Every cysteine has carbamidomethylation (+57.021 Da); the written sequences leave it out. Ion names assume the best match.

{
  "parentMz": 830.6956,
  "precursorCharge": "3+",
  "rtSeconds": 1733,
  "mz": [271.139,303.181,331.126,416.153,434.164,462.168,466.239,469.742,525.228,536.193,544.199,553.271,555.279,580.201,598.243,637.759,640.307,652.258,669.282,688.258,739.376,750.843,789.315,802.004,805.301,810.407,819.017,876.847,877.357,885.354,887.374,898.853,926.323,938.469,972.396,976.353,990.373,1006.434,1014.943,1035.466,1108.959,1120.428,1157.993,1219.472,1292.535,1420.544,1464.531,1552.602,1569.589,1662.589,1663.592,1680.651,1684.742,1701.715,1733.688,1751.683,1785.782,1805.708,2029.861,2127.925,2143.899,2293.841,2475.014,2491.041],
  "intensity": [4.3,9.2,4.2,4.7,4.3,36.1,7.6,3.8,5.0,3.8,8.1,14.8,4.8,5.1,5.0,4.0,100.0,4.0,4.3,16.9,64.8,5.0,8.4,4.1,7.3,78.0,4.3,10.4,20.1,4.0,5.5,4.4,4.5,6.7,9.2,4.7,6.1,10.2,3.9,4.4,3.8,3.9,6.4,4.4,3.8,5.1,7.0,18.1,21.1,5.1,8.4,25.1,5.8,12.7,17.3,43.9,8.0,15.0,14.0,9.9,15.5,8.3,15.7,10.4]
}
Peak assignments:
- 303.181: y2 +QR
- 466.239: y3 +Y
- 553.271: y4 +S
- 640.307: y5 +S
- 739.376: y6 +V
- 810.407: y7 +A
- 938.469: y8 +Q
- 469.742: y8²⁺
- 750.843: y13²⁺
- 1701.715: y15 +NS
- 1014.943: y18²⁺ +PET
- 2143.899: y19 +D
- 462.168: b5
- 688.258: b7 +PE
- 789.315: b8 +T
- 990.373: b10 +NS
- 1552.602: b15
- 1680.651: b16 +Q
- 1751.683: b17 +A
- 1035.466: y9-NH3
- 1684.742: y15-NH3
- 1785.782: y16-NH3
- 1006.434: y18-NH3²⁺
- 1157.993: y21-NH3²⁺
- 885.354: b9-H2O
- 1120.428: b11-NH3
- 1420.544: b14-H2O
- 1663.592: b16-NH3
- 1733.688: b17-H2O
Plausible peptides: {"ASGMDPETNSFGDENQAVSSYQR": "probable, 90%"}
Modifications: none; Formula: C101H152N30O42S; Error: +10.0 ppm; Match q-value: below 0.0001; Protein: TonB-linked outer membrane protein, SusC/RagA family (SAMN05444388_11739, A0A1M5VFT2); Residues whose order the peaks leave open: A1-M4, P6-E7, N9-S10, F11-N15, Q22-R23

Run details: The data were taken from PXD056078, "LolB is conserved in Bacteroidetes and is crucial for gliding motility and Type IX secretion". Sample organism: Flavobacterium johnsoniae. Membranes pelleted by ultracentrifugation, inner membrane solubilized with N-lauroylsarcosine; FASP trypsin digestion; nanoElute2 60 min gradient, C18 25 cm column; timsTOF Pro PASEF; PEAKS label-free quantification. Proteolytic enzyme: trypsin. The instrument was timsTOF Pro.